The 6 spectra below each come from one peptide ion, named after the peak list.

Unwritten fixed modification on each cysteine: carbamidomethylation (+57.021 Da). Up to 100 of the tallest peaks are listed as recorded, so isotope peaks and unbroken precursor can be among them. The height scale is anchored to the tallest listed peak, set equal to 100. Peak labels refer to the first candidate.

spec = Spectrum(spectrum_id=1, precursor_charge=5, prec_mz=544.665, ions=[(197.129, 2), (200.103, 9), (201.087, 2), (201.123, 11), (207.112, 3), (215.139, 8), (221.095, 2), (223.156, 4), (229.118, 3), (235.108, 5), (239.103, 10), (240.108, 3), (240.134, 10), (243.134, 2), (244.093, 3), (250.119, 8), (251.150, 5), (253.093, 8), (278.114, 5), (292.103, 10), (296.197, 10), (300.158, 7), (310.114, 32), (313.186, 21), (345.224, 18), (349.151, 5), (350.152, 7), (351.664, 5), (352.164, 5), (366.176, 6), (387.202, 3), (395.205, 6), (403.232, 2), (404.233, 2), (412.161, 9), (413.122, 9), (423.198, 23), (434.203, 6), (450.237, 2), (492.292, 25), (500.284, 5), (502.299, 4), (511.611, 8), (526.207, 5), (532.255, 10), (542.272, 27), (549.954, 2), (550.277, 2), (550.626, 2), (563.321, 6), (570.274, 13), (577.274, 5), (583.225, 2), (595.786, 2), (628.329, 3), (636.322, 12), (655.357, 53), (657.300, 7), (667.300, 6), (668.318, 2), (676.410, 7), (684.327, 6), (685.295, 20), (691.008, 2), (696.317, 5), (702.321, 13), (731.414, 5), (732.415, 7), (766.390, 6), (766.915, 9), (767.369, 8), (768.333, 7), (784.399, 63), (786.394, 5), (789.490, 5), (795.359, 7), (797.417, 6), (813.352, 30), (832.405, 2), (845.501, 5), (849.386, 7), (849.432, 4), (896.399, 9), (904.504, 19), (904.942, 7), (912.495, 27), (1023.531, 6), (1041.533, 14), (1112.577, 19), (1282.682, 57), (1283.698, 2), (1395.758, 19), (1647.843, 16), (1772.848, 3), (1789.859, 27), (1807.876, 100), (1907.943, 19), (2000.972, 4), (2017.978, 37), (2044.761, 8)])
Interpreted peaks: 201.087: int(AE); 223.156: int(HL-28); 244.093: int(DQ); 251.150: int(HL); 253.093: int(DH); 292.103: b3-18; 310.114: b3; 345.224: y3; 366.176: int(DHL); 395.205: a4; 413.122: int(CDH); 423.198: b4; 492.292: y4; 511.611: y13^3; 526.207: int(CDHI); 542.272: a5; 549.954: y14^3; 570.274: b5; 636.322: y16^3; 655.357: y5; 657.300: a6; 685.295: b6; 766.390: y6-18; 766.915: y13^2; 767.369: y6-17; 784.399: y6; 795.359: b14-18^2; 813.352: b7; 912.495: y7; 1023.531: y8-18; 1041.533: y8; 1112.577: y9; 1282.682: y11; 1395.758: y12; 1647.843: y14; 1789.859: y15-18; 1807.876: y15; 2017.978: y17-17
Top hit: GDHLFDQVCDHIGLAEKEYFGLR
P(correct): 99%
Lower-ranked matches: none
Elemental formula: C121H179N33O37S | Observed mass: 2718.289 Da | Residues the ladder does not order: G1-H3, G13-L14, G21-R23

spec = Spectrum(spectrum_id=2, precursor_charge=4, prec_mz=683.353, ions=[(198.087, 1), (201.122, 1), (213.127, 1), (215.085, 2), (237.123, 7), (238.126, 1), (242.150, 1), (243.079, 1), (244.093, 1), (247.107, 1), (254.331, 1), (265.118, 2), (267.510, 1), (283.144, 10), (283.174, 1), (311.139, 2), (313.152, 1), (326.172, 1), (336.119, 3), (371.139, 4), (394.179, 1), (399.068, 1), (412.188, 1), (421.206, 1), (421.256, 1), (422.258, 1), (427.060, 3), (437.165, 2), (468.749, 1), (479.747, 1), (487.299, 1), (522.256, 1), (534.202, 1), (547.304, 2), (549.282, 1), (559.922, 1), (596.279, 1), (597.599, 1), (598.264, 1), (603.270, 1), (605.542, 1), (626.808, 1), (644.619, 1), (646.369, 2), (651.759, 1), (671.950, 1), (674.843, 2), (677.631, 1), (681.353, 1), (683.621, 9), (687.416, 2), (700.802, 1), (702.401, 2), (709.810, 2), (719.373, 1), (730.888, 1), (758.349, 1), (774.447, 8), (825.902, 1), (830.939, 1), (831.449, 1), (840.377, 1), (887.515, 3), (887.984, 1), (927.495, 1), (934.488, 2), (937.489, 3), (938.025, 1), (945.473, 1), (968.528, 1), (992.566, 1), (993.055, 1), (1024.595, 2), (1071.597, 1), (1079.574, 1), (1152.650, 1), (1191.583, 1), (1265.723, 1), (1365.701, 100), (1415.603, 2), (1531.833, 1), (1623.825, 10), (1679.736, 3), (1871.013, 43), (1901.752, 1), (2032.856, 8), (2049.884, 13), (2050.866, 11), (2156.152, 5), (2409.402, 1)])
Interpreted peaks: 283.144: a2; 311.139: b2; 326.172: int(DIP); 336.119: int(YGD); 394.179: b3-18; 412.188: b3; 437.165: int(TYGD); 487.299: y4; 687.416: y6; 719.373: int(PLEEHL); 774.447: y7; 830.939: y14^2; 927.495: y16-17^2; 1024.595: y9; 1152.650: y10; 1265.723: y11; 1365.701: p^2; 1531.833: y13; 1871.013: y16; 2156.152: y19
Top hit: FYTYGDIPLEEHLQHISSLALQR
P(correct): 90%
Lower-ranked matches: none
Elemental formula: C125H188N32O37 | Observed mass: 2729.383 Da | Residues the ladder does not order: F1-Y2, G5-I7, P8-L9, E11-H12, H15-I16, S18-L19, A20-R23

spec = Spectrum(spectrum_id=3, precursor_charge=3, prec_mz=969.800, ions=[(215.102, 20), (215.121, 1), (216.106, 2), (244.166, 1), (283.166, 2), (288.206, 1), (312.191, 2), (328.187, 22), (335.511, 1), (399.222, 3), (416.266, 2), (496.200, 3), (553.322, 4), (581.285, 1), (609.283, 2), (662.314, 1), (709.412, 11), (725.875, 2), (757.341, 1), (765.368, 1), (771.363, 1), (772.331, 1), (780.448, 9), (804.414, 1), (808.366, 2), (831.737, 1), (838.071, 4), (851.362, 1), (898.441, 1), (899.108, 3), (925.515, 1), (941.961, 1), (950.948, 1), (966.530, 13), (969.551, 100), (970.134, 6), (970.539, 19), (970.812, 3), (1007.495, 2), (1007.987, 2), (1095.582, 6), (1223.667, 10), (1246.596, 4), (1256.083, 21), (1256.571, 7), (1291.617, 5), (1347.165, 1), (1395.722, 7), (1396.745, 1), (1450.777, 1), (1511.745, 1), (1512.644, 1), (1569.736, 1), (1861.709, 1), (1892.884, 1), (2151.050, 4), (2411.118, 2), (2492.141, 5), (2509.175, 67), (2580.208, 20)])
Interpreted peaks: 215.102: b2; 216.106: b2 13C; 288.206: y2; 328.187: b3; 399.222: b4; 416.266: y3; 496.200: int(PTCH); 553.322: y4; 609.283: int(PTCHI); 709.412: y6; 757.341: b7; 780.448: y7; 898.441: y23^3; 941.961: y16-18^2; 950.948: y16^2; 966.530: y8; 1007.495: b9; 1095.582: y9; 1223.667: y10; 1246.596: y21-17^2; 1347.165: y23^2; 1395.722: y12; 2151.050: y18; 2492.141: b22; 2509.175: y21; 2580.208: y22
Top hit: DVLAPTCHIQFDDGDKEWAGVHQIR
P(correct): 99%
Lower-ranked matches: none
Elemental formula: C127H191N37O40S | Observed mass: 2906.378 Da | Residues the ladder does not order: D1-V2, P5-C7, H8-I9, Q10-D13, G14-D15, G20-V21, I24-R25

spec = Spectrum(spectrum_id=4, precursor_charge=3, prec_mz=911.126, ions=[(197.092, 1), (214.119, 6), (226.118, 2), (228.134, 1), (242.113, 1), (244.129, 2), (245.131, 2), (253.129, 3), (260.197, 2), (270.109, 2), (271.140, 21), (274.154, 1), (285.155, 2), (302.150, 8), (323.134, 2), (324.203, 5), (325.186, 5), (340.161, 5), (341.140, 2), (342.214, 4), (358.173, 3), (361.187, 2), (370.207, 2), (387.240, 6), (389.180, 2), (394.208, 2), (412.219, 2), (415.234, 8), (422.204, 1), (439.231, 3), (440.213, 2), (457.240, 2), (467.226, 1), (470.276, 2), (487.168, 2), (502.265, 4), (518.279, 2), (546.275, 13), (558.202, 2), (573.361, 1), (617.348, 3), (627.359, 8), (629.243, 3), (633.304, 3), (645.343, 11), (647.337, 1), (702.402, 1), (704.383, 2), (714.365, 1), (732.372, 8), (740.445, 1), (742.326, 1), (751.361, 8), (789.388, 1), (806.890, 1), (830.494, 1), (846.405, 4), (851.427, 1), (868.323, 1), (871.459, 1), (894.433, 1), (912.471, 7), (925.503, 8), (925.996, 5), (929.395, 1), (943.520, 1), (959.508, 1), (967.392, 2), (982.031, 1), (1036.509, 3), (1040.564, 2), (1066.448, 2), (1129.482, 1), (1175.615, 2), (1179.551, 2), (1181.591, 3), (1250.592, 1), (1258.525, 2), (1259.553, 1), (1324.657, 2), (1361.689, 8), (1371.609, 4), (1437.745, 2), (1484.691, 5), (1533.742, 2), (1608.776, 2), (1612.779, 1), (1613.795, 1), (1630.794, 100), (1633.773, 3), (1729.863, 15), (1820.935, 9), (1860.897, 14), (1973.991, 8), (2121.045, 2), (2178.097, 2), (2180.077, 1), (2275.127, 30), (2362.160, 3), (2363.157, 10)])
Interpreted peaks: 197.092: b2-17; 214.119: b2; 226.118: int(GVS-18); 242.113: int(SPG); 244.129: int(GVS); 245.131: int(IM); 253.129: b3-18; 260.197: y2; 270.109: int(PGD); 271.140: b3; 302.150: int(PGF); 342.214: a4; 358.173: int(NGVS); 370.207: b4; 389.180: int(SPGF); 415.234: int(PGFI); 439.231: b5-18; 440.213: b5-17; 457.240: b5; 546.275: int(PGFIM); 573.361: y5; 645.343: int(PGFIMV); 702.402: y6; 806.890: y14-18^2; 830.494: y7; 871.459: b9; 1175.615: y10; 1181.591: y21^2; 1361.689: y11; 1533.742: y13; 1612.779: y14-18; 1613.795: y14-18 13C; 1630.794: y14; 1729.863: y15; 1860.897: y16; 1973.991: y17; 2121.045: y18; 2178.097: y19; 2275.127: y20; 2362.160: y21
Top hit: VNGVSPGFIMVPGDWSEEKEAEILK
P(correct): 99%
Lower-ranked matches: none
Elemental formula: C123H191N29O39S | Observed mass: 2730.356 Da | Residues the ladder does not order: V1-N2, G13-D14, S16-E18, A21-I23, L24-K25

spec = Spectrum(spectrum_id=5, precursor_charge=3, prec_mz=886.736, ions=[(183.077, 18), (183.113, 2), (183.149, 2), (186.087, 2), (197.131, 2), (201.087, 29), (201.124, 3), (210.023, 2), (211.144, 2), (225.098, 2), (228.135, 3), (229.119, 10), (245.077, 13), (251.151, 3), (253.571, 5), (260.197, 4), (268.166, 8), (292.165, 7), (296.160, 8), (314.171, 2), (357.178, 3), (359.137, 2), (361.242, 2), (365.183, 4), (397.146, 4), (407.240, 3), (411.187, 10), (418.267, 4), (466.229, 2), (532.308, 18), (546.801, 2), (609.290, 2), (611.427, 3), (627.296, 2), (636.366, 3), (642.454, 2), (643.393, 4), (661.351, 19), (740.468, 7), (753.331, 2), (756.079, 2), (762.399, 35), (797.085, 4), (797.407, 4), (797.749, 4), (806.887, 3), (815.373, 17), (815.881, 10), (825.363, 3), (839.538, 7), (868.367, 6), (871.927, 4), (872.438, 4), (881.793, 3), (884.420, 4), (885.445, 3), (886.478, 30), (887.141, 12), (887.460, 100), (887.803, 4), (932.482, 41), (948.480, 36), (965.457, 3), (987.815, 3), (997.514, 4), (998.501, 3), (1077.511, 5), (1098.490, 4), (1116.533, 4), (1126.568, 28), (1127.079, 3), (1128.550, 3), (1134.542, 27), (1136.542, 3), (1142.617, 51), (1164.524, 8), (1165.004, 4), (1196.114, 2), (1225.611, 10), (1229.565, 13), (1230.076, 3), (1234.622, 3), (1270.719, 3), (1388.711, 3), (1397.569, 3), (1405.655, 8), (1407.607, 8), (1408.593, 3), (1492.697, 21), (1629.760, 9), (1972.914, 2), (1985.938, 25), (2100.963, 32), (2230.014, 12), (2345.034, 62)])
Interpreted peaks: 183.077: b2-18; 201.087: b2; 201.124: y4-17^2; 225.098: int(HS); 229.119: int(ID); 245.077: int(DE); 251.151: int(LH); 260.197: y2; 296.160: b3-18; 314.171: b3; 359.137: int(DGW); 361.242: y3; 397.146: int(HSGD); 411.187: b4-18; 418.267: y4; 466.229: y8-17^2; 532.308: y5; 661.351: y6; 762.399: y7; 815.373: y15^2; 815.881: y15^2 13C; 871.927: y16^2; 948.480: y8; 1077.511: y9; 1116.533: y10-18; 1134.542: y10; 1229.565: y22^2; 1230.076: y22^2 13C; 1405.655: y13; 1492.697: y14; 1629.760: y15; 1985.938: y18; 2100.963: y19; 2230.014: y20; 2345.034: y21
Top hit: EAIDEDGWLHSGDVGEWTENGTLK
P(correct): 99%
Lower-ranked matches: none
Elemental formula: C115H168N30O43 | Observed mass: 2657.186 Da | Residues the ladder does not order: E1-A2, G7-W8, G12-V14, L23-K24

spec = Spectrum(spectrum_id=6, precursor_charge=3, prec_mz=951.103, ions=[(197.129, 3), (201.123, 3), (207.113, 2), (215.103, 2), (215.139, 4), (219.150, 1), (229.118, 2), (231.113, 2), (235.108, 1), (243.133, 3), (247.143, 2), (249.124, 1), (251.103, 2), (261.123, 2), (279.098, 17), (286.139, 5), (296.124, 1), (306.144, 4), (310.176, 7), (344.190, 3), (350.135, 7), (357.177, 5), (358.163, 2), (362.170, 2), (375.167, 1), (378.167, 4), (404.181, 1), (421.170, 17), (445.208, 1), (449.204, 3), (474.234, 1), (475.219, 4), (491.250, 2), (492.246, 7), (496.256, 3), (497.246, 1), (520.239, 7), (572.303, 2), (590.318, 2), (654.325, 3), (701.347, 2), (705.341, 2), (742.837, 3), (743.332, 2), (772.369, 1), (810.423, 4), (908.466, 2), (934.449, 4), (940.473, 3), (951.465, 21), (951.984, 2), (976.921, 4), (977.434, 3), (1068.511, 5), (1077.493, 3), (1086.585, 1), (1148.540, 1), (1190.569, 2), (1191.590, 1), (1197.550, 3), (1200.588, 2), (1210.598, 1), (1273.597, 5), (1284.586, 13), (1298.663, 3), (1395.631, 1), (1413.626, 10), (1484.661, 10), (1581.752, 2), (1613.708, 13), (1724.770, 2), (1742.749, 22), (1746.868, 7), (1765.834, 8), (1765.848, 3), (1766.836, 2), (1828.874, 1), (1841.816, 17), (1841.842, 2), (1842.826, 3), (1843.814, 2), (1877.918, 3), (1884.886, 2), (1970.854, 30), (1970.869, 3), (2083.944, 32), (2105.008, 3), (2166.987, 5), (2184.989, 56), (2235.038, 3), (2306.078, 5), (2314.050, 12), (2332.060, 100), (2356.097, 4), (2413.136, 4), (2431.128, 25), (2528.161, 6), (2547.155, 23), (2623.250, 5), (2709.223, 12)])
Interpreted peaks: 197.129: int(TL-18); 201.123: int(EV-28); 207.113: int(AY-28); 215.103: int(DV); 215.139: int(TL); 219.150: int(VF-28); 229.118: int(EV); 231.113: int(FT-18); 235.108: int(AY); 243.133: int(LE); 247.143: int(VF); 249.124: int(FT); 251.103: int(YD-28); 279.098: int(YD); 306.144: b3; 310.176: y2; 350.135: int(AYD); 358.163: int(EVE); 362.170: int(DVF); 378.167: int(YDV); 421.170: b4; 449.204: int(AYDV); 491.250: int(FTLE); 492.246: a5; 496.256: y3; 520.239: b5; 654.325: y5; 742.837: y12^2; 743.332: y12^2 13C; 810.423: y6; 976.921: y16-18^2; 1068.511: y8; 1197.550: y9; 1284.586: y10; 1413.626: y11; 1484.661: y12; 1613.708: y13; 1742.749: y14; 1841.816: y15; 1842.826: y15 13C; 1843.814: y15 13C2; 1970.854: y16; 2083.944: y17; 2166.987: y18-18; 2184.989: y18; 2314.050: y19-18; 2332.060: y19; 2413.136: y20-18; 2431.128: y20; 2528.161: y21-18; 2709.223: y22
Top hit: AAYDVFTLEVEEAESEEERGTWYK
P(correct): 99%
Lower-ranked matches: none
Elemental formula: C127H183N29O46 | Observed mass: 2850.287 Da | Residues the ladder does not order: G20-T21, Y23-K24

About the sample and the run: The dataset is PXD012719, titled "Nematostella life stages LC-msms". Origin (species): Nematostella vectensis. Protease used: trypsin. Mass spectrometer used: Q Exactive. Peaks come from MaxQuant's processed lists, in which most multiply charged fragments are given as 1+.